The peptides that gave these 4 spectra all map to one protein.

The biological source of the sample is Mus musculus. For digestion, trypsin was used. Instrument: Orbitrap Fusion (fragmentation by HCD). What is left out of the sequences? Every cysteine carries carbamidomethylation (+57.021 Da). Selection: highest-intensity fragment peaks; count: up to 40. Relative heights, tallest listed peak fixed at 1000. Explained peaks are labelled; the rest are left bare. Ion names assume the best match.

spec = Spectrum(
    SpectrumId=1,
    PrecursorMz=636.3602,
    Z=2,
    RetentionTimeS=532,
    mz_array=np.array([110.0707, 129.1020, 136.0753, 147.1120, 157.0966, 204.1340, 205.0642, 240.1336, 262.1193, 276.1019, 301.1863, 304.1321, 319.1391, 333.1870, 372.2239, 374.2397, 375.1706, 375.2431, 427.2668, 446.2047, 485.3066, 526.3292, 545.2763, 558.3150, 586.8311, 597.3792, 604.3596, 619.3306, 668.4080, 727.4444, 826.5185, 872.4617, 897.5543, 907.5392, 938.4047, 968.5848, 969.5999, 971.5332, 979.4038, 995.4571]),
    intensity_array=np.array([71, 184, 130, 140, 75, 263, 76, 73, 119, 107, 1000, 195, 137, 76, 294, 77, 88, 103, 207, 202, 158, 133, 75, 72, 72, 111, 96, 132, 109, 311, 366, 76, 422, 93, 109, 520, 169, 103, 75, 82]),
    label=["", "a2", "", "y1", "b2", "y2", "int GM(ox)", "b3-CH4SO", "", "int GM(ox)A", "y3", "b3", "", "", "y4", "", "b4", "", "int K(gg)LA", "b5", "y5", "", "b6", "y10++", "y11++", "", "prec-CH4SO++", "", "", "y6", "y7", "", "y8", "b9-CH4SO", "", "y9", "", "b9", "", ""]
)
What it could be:
  VGM(ox)AAVK(gg)LAPGK [almost certain, 99%]

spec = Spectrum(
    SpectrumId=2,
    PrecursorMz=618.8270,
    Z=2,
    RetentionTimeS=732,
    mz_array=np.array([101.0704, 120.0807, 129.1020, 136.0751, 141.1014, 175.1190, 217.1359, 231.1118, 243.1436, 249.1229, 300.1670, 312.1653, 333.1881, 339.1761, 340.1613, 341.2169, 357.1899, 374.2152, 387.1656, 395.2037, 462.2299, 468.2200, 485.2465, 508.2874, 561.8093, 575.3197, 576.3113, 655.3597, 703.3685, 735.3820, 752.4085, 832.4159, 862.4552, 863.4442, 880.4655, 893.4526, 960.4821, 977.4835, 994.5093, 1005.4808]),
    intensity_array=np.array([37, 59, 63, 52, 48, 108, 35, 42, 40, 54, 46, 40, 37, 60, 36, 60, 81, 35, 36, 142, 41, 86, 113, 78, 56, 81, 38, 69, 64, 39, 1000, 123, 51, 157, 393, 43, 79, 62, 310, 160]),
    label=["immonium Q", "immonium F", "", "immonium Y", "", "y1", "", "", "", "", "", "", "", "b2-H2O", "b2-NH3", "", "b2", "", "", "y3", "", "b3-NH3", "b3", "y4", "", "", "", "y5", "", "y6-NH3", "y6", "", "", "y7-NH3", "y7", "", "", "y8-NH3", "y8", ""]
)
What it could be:
  K(gg)NQPFLGYR [almost certain, 99%]

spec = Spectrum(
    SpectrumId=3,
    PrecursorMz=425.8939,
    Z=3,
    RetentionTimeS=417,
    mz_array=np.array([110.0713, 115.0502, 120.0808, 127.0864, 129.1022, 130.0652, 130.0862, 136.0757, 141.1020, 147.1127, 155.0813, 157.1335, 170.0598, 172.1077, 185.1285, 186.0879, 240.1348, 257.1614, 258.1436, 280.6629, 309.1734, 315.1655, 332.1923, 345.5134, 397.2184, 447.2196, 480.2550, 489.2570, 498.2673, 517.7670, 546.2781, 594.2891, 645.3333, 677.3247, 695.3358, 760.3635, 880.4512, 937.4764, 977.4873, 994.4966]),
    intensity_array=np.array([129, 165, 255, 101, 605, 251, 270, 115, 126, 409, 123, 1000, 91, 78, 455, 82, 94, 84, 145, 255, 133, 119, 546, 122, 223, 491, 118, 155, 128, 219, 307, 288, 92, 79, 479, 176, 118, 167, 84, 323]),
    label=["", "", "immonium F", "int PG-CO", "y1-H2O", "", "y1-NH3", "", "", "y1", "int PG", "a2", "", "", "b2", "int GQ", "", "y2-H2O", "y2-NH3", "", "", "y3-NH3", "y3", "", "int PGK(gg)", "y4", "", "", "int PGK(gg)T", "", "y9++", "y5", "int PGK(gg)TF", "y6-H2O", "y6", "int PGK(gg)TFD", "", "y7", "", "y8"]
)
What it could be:
  LAPGK(gg)TFDGQK [almost certain, 99%]

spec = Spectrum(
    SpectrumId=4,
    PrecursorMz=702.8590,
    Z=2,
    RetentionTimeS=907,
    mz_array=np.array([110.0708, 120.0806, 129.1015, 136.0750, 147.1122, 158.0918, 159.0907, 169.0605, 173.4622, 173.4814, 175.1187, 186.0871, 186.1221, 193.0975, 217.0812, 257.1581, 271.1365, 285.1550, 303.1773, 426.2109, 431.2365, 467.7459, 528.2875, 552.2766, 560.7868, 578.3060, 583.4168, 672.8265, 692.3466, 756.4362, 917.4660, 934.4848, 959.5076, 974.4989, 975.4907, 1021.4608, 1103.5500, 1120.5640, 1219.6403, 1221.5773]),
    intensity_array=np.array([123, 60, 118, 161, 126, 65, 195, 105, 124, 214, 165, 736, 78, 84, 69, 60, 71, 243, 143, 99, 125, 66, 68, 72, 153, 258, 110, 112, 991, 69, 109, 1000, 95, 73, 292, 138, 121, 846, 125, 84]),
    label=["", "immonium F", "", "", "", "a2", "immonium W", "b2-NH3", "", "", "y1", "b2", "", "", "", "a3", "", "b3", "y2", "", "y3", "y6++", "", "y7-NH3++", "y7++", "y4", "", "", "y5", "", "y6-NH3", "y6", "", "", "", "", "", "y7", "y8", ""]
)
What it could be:
  ANVWK(gg)NFQQR [almost certain, 99%]

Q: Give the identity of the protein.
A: Long-chain fatty acid transport protein 5 (Slc27a5, Q4LDG0).

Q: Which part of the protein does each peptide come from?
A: ANVWKNFQQR (412-421), KNQPFLGYR (500-508), VGMAAVKLAPGK (593-604), LAPGKTFDGQK (600-610).

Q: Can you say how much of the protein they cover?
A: Coverage by residue: 37 of 689 (5%).